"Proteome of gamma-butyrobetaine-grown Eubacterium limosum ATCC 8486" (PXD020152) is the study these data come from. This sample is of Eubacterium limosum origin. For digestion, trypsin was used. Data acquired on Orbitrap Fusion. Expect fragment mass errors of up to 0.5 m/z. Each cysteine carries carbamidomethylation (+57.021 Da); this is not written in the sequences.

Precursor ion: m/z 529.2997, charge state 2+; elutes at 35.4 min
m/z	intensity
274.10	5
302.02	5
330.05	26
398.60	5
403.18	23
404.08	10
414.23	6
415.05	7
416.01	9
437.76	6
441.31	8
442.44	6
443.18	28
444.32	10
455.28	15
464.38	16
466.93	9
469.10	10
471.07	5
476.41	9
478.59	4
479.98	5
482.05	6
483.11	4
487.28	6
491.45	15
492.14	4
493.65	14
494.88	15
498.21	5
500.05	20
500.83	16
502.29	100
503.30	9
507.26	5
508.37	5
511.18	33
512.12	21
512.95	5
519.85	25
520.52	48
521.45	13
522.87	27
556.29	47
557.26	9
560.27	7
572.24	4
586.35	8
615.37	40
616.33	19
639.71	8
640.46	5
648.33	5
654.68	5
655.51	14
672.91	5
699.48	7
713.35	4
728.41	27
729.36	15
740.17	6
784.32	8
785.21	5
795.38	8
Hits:
1. DDVLIVEVR (99%)
Chemical formula: C46H80N12O16; Precursor mass error: +3.1 ppm; Share of listed intensity explained: 49%; Backbone bonds with an ion: 6 of 8; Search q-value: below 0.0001; From protein: XRE family transcriptional regulator (B2M23_19735, A0AAC9W501); Protein positions: 124-132; Species: Eubacterium limosum
Explained peaks: y(2) at 274.10 | a(3) at 302.02 | b(3) at 330.05 | y(3) at 403.18 | y(7)++ at 414.23 | b(4) at 443.18 | b(4) M+1 at 444.32 | y(4) at 502.29 | y(4) M+1 at 503.30 | parent-H2O++ at 520.52 | b(5) at 556.29 | b(5) M+1 at 557.26 | y(5) at 615.37 | y(5) M+1 at 616.33 | y(6) at 728.41 | y(6) M+1 at 729.36 | b(7) at 784.32 | b(7) M+1 at 785.21